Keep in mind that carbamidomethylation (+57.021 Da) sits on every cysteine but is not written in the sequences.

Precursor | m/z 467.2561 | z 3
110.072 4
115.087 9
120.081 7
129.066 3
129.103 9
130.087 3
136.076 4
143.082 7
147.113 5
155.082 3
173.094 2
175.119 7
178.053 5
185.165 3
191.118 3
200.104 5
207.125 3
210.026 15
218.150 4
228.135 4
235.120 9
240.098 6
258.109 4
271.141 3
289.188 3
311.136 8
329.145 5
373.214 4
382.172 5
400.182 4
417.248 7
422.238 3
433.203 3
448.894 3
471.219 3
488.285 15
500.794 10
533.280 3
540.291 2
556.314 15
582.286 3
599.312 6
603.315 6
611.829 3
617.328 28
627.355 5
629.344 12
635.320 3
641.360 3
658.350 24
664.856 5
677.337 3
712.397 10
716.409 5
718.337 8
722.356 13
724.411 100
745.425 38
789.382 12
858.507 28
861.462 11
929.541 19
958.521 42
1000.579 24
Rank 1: AAEQAALKEAQAAK
Estimated confidence: 0.99
Runners-up: -
Mods: none
Formula: C59H102N18O21
Calculated mass: 1398.7467 Da
Precursor error: -0.2 ppm
Share of listed intensity explained: 47%
Bonds covered: 12 of 13
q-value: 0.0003
From protein: Uncharacterized protein (CHLRE_05g244050v5, A0A2K3DS99)
Organism: Chlamydomonas reinhardtii
Neutral mass: 1398.746 Da
Order not fixed by the main ion series: E3-Q4
Labelled peaks: a(2)+ = 115.087, y(1)-H2O+ = 129.103, y(1)-NH3+ = 130.087, b(2)+ = 143.082, y(1)+ = 147.113, int QA = 200.104, y(2)+ = 218.150, int EQ-H2O = 240.098, int EQ = 258.109, int QAA = 271.141, y(3)+ = 289.188, int AEQ-H2O = 311.136, int AEQ = 329.145, y(7)++ = 373.214, b(4)-H2O+ = 382.172, b(4)+ = 400.182, y(4)+ = 417.248, b(5)+ = 471.219, y(5)+ = 488.285, y(10)++ = 500.794, y(11)-NH3++ = 556.314, y(6)-H2O+ = 599.312, y(6)+ = 617.328, y(12)++ = 629.344, y(13)++ = 664.856, y(7)+ = 745.425, y(8)+ = 858.507, y(9)+ = 929.541, y(10)+ = 1000.579

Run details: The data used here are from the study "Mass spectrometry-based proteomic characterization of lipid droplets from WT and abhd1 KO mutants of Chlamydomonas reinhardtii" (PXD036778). The sample was obtained from Chlamydomonas reinhardtii. For digestion, trypsin was used. Note that the instrument was Q Exactive HF.